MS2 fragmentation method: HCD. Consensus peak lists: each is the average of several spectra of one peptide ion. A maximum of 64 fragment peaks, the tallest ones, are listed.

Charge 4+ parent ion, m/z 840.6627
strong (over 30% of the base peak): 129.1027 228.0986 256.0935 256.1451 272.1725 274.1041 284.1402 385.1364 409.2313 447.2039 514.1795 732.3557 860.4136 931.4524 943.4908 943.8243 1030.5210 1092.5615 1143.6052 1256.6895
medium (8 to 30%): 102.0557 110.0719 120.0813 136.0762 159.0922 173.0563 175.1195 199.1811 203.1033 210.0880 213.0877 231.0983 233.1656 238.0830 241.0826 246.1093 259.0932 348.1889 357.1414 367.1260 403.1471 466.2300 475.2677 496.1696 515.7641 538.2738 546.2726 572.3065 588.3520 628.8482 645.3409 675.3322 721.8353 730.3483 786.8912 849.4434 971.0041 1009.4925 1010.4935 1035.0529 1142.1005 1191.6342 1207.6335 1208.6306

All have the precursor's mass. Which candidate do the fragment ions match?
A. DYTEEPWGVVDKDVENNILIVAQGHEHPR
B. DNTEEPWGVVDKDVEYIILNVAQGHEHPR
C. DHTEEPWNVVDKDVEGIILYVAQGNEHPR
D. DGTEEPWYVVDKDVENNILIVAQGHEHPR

Chosen: D (DGTEEPWYVVDKDVENNILIVAQGHEHPR).

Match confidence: 0.99
Annotated peaks: y1 = 175.1195; y2 = 272.1725; y3 = 409.2313; y4 = 538.2738; y5 = 675.3322; y6 = 732.3557; y7 = 860.4136; y8 = 931.4524; y8 2+ = 466.2300; y9 = 1030.5210; y9 2+ = 515.7641; y10 = 1143.6052; y10 2+ = 572.3065; y11 = 1256.6895; y11 2+ = 628.8482; y17 2+ = 971.0041; y18 2+ = 1035.0529; y19 2+ = 1092.5615; y20 2+ = 1142.1005; y21 2+ = 1191.6342; y24 3+ = 943.4908; b2 = 173.0563; b3 = 274.1041; b4 = 403.1471; b3-H2O = 256.0935; b4-H2O = 385.1364; b5-H2O = 514.1795; a3 = 246.1093; internal TE-CO = 203.1033; internal TE-H2O = 213.0877; internal TE = 231.0983; internal EE-H2O = 241.0826; internal PW-CO = 256.1451; internal EE = 259.0932; internal PW = 284.1402; internal PWY = 447.2039; internal PWYV = 546.2726; internal PWYVV = 645.3409; immonium E = 102.0557; immonium H = 110.0719; immonium Y = 136.0762; immonium W = 159.0922; y24 3+ isotope = 943.8243